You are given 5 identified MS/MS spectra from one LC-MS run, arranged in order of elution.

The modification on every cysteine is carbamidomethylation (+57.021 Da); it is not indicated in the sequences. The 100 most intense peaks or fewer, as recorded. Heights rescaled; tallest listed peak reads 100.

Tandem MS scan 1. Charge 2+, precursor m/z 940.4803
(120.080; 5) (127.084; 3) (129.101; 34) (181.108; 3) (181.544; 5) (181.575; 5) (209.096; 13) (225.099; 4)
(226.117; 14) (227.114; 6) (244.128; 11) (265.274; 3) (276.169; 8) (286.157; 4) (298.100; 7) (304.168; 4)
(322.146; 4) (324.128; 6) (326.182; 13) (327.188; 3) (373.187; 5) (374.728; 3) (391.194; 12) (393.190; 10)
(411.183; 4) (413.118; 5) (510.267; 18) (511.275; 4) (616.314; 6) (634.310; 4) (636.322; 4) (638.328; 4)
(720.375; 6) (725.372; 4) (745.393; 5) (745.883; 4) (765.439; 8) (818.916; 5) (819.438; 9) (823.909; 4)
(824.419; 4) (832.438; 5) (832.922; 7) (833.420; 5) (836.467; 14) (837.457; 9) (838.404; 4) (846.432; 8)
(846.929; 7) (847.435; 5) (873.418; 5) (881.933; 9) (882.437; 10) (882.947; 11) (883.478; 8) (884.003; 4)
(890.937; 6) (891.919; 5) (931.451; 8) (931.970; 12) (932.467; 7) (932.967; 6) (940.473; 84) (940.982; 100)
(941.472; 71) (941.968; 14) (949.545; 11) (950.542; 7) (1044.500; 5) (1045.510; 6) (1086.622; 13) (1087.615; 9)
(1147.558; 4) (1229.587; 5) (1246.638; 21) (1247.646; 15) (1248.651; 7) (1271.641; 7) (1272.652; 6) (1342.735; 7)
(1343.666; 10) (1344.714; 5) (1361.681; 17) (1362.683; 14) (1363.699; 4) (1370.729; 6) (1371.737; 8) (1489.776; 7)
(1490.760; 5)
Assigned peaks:
y3	326.18
y5	510.27
y7	765.44
y8	836.47
y9	949.55
y10	1086.62
y11	1246.64
y12	1361.68
y13	1489.78
y13^2	745.39
y14^2	818.92
b2	244.13
b3	391.19
b5	634.31
b8	1044.50
b10	1271.64
b10^2	636.32
b14^2	846.43
b15^2	881.93
y8-NH3	819.44
y12-H2O	1343.67
b2-H2O	226.12
b3-H2O	373.19
b5-H2O	616.31
b12-H2O^2	725.37
b15-NH3^2	873.42
prec-NH3^2	931.97
internal-SH	225.10
internal-KF	276.17
internal-CH	298.10
internal-PSHA	393.19
internal-CHL	411.18
imm(F)	120.08
y3+i	327.19
y5+i	511.28
b14^2+i	846.93
b14^2+2i	847.44
b15^2+i	882.44
prec-NH3^2+i	932.47
prec-NH3^2+2i	932.97
y9+i	950.54
b8+i	1045.51
y11+i	1247.65
y11+2i	1248.65
b10+i	1272.65
y12+i	1362.68
Shortlist: {"DKFKDCHLARVPSHAV": 0.99}
Cleavages seen: 13 of 15
Protein's organism: Homo sapiens
Order not shown by the fragments: D1-K2, P12-S13

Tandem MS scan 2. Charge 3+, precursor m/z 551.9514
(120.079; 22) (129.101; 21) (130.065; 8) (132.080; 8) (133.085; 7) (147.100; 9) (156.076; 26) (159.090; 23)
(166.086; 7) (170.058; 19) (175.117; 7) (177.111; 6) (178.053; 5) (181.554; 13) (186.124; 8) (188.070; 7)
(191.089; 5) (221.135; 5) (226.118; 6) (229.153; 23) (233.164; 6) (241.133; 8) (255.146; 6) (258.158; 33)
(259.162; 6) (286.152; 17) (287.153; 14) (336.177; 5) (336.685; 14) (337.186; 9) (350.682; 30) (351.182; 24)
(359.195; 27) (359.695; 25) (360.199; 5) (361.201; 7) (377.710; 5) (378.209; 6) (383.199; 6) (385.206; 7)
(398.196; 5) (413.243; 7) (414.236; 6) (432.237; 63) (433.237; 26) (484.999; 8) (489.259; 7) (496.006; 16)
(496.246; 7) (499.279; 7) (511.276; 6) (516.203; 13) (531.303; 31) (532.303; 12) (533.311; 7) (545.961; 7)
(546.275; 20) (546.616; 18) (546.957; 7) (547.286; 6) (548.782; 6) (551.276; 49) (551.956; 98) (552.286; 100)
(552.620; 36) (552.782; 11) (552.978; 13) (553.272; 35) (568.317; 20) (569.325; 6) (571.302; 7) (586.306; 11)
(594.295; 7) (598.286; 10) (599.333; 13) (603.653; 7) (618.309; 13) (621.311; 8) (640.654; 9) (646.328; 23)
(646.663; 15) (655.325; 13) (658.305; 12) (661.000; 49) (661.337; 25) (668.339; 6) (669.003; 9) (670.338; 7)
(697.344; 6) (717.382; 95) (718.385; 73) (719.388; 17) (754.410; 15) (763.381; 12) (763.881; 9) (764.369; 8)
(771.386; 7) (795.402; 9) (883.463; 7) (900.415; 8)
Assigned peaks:
y1	156.08
y2	255.15
y4	383.20
y6	568.32
y8	754.41
y8^2	377.71
y9	883.46
y13^2	670.34
y15^2	763.38
b4	414.24
b6	658.31
b7	771.39
b8	900.42
y14-NH3^2	697.34
b2-H2O	226.12
prec-NH3^3	546.28
y6+i	569.33
y15^2+i	763.88
Shortlist: {"KDAVEDLESVGKGAVH": 0.99}
Cleavages seen: 10 of 15
Protein's organism: Homo sapiens
Order not shown by the fragments: D2-A3, E5-D6, S9-V10, G11-K12, G13-A14

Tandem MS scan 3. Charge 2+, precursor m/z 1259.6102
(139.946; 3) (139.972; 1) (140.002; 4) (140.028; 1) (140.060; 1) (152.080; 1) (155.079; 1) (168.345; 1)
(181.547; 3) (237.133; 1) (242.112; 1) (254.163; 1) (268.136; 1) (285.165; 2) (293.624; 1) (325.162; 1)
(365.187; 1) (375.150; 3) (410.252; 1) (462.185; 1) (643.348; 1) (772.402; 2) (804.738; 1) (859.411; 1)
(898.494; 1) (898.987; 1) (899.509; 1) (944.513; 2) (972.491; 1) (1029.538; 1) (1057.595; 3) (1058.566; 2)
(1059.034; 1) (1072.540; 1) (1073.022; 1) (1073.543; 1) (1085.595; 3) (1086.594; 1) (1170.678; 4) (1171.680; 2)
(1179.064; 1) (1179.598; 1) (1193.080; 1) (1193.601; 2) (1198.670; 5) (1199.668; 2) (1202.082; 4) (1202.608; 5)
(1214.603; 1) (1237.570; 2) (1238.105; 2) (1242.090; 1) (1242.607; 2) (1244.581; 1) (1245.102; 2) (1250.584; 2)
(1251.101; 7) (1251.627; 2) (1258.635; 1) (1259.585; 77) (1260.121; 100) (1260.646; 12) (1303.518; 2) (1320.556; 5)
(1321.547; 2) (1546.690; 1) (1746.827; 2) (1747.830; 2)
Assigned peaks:
y4	375.15
y5	462.19
y12	1320.56
y14	1546.69
y16	1746.83
b3	285.17
b7	643.35
b8	772.40
b9	859.41
b10	972.49
b11	1085.60
b12	1198.67
b17^2	898.49
b20^2	1072.54
b23^2	1193.08
y12-NH3	1303.52
b3-NH3	268.14
b4-NH3	325.16
a10	944.51
a11	1057.60
a12	1170.68
prec-H2O^2	1250.58
prec-NH3^2	1251.10
internal-SPG	242.11
b11+i	1086.59
a12+i	1171.68
b12+i	1199.67
y12+i	1321.55
y16+i	1747.83
Shortlist: {"GARGLSTESILIPRQSETCSPGSD": 0.90}
Cleavages seen: 11 of 23
Order not shown by the fragments: G1-R3, G4-T7, P13-E17, T18-C19, P21-S23

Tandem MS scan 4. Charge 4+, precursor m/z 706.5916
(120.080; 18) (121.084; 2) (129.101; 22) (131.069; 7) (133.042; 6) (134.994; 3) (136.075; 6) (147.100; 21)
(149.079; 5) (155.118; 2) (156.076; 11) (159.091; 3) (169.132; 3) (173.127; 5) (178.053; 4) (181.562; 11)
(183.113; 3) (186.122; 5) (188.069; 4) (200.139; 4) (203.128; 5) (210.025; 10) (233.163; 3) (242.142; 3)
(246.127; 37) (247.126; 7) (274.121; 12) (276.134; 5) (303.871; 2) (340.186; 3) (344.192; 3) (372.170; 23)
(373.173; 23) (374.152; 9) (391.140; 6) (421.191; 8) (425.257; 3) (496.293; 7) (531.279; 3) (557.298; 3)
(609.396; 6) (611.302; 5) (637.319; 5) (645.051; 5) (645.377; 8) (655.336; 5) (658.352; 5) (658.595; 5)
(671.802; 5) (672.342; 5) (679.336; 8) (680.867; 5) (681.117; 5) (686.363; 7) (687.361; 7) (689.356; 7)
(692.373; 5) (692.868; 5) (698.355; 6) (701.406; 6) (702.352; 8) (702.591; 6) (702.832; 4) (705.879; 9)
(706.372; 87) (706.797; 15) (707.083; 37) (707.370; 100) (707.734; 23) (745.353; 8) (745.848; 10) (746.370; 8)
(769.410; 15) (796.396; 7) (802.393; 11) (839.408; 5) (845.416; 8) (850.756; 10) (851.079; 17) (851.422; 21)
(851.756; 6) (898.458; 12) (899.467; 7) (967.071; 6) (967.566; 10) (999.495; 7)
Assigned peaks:
y1	156.08
y3	425.26
y4	496.29
y6	769.41
y7	898.46
y8	999.50
y11^2	671.80
y12^2	745.35
y21^3	850.76
b2	274.12
b3	421.19
b10^2	611.30
a1	133.04
a2	246.13
internal-TKN	344.19
imm(F)	120.08
imm(F)+i	121.08
y12^2+i	745.85
y7+i	899.47
Shortlist: {"CLFQSETKNLLFNDNTECLARLH": 0.99}
Cleavages seen: 11 of 22
Protein's organism: Homo sapiens
Order not shown by the fragments: C1-L2, Q4-L10, N13-N15, C18-L19, R21-L22

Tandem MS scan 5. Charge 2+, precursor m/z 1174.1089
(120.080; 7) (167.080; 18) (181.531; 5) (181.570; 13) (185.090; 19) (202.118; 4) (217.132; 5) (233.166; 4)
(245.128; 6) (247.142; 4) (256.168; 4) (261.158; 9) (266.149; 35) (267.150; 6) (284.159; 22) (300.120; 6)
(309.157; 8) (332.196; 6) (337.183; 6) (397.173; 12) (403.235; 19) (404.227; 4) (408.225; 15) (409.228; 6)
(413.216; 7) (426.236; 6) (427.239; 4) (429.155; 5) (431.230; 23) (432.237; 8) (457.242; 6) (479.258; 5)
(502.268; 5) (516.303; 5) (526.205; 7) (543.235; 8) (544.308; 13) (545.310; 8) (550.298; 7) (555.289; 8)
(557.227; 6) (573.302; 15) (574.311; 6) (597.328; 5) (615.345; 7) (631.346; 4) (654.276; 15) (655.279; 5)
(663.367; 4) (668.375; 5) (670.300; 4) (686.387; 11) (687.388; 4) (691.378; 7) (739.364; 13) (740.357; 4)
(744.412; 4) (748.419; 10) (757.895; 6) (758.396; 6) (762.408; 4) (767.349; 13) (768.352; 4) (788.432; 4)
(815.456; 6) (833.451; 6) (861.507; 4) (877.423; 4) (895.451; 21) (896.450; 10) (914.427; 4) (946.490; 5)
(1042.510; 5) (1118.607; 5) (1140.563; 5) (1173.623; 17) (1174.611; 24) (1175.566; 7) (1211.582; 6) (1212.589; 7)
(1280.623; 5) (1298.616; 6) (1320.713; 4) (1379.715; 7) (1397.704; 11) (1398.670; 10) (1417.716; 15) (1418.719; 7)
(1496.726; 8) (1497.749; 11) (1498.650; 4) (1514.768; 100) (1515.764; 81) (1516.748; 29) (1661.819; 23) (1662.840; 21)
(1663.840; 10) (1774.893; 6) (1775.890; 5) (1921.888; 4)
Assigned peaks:
y8	748.42
y9	861.51
y11	1118.61
y14	1417.72
y15	1514.77
y15^2	757.90
y16	1661.82
y17	1774.89
b5	426.24
b6	573.30
b7	686.39
b8	833.45
y15-NH3	1497.75
b4-H2O	309.16
b5-H2O	408.23
b6-H2O	555.29
b7-H2O	668.38
b8-H2O	815.46
a6	545.31
internal-PSV-H2O	266.15
internal-PSV	284.16
internal-PSD	300.12
internal-PPSD	397.17
internal-PSVF	431.23
internal-PPSDEQ	654.28
internal-PSDEQL	670.30
internal-PSVFIF	691.38
imm(F)	120.08
internal-PSV-H2O+i	267.15
b5-H2O+i	409.23
internal-PSVF+i	432.24
b6+i	574.31
internal-PPSDEQ+i	655.28
b7+i	687.39
y15^2+i	758.40
y14+i	1418.72
y15+i	1515.76
y17+i	1775.89
Shortlist: {"AAPSVFIFPPSDEQLKSGTASVV": 0.90}
Cleavages seen: 8 of 22
Order not shown by the fragments: A1-V5, P10-D12, E13-Q14, K16-V23

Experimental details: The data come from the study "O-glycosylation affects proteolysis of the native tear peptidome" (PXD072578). Organism: Homo sapiens. Digestion enzyme: none used. Note that the data were acquired on Orbitrap Eclipse with HCD fragmentation.